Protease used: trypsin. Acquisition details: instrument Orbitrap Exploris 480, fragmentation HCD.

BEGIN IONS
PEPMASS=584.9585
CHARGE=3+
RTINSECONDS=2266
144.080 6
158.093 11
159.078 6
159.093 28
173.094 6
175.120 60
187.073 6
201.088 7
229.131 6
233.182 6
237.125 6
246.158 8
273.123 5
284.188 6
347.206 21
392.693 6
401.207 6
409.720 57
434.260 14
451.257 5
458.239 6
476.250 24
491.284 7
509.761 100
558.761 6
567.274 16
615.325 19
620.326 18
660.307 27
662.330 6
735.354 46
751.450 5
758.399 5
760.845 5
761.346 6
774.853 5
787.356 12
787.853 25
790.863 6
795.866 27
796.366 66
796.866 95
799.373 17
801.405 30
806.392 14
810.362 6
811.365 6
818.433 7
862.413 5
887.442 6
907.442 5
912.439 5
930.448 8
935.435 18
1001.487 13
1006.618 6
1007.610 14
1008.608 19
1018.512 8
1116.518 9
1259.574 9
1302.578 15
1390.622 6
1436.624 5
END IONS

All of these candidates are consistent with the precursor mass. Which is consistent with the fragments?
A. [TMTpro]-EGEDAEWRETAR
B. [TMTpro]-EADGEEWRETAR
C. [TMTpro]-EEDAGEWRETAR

Answer: A
Count the b and y ions that match: 16 for A, 12 for B and 10 for C.

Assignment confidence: confident
Interpreted peaks:
- y1-NH3, 158.093
- internal GE-CO, 159.078
- imm. W, 159.093
- internal TA, 173.094
- y1, 175.120
- internal GE, 187.073
- internal AE, 201.088
- y2-NH3, 229.131
- y2, 246.158
- y3, 347.206
- y6-NH3(2+), 401.207
- y6(2+), 409.720
- b1, 434.260
- y4-H2O, 458.239
- y4, 476.250
- b2, 491.284
- y8(2+), 509.761
- y9-NH3(2+), 558.761
- y9(2+), 567.274
- y5-NH3, 615.325
- b3, 620.326
- y11(2+), 660.307
- b4, 735.354
- y6-NH3, 801.405
- b5, 806.392
- y6, 818.433
- a6, 907.442
- y7-NH3, 930.448
- b6, 935.435
- y8-NH3, 1001.487
- y8, 1018.512
- y9-NH3, 1116.518
- y11-NH3, 1302.578